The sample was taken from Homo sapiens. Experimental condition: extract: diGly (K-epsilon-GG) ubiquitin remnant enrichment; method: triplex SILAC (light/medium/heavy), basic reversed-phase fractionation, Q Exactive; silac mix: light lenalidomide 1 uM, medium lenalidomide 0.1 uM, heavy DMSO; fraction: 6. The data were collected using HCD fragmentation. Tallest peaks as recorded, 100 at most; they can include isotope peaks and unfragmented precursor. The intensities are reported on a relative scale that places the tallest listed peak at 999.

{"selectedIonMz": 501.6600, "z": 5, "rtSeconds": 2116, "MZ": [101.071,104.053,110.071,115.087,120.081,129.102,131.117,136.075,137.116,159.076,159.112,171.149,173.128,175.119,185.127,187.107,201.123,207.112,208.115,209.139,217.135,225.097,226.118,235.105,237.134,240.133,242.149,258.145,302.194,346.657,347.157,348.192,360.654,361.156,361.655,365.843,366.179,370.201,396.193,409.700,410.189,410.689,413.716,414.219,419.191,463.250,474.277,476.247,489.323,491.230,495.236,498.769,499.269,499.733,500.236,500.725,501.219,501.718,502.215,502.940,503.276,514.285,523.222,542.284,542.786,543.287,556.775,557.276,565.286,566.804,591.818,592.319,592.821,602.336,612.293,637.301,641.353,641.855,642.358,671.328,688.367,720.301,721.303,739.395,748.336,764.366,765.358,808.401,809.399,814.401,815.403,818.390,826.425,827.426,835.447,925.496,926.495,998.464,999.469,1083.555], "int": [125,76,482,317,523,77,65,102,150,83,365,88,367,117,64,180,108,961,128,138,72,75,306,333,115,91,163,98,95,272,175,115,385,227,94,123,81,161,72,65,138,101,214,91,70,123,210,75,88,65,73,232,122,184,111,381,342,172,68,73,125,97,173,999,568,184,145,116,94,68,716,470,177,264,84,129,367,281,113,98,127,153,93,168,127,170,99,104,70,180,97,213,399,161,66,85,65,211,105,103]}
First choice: SFLQPHSSNPQVVSAVSHQGKRN (0.99)
PTMs: none; Chemical formula: C107H170N36O34; Error: -1.8 ppm; Share of listed intensity explained: 61%; Bonds covered: 13 of 22; Taxon: Homo sapiens; Residues the ladder does not order: S1-F2, P5-N9, P10-Q11, G20-N23
Labelled peaks:
y4	474.28
y5	602.34
y6	739.40
y6++	370.20
y7	826.43
y7++	413.72
y8	925.50
y8++	463.25
y9++	498.77
y10	1083.56
y10++	542.28
y11++	591.82
y12++	641.35
b2	235.11
b3	348.19
b4	476.25
b9	998.46
b9++	499.73
b11++	612.29
b9-NH3++	491.23
a2	207.11
internal-SA	159.08
internal-VS-CO	159.11
internal-VS	187.11
internal-HS	225.10
internal-QP	226.12
internal-VSA-H2O	240.13
internal-LQ	242.15
internal-VSA	258.15
internal-PHSSN	523.22
Imm-Q	101.07
Imm-H	110.07
Imm-F	120.08
a2 isotope	208.12
y7++ isotope	414.22
y9++ isotope	499.27
b9++ isotope	500.24
y10++ isotope	542.79
y10++ 2nd isotope	543.29
y11++ isotope	592.32
y11++ 2nd isotope	592.82
y12++ isotope	641.86
y12++ 2nd isotope	642.36
y7 isotope	827.43
y8 isotope	926.50
b9 isotope	999.47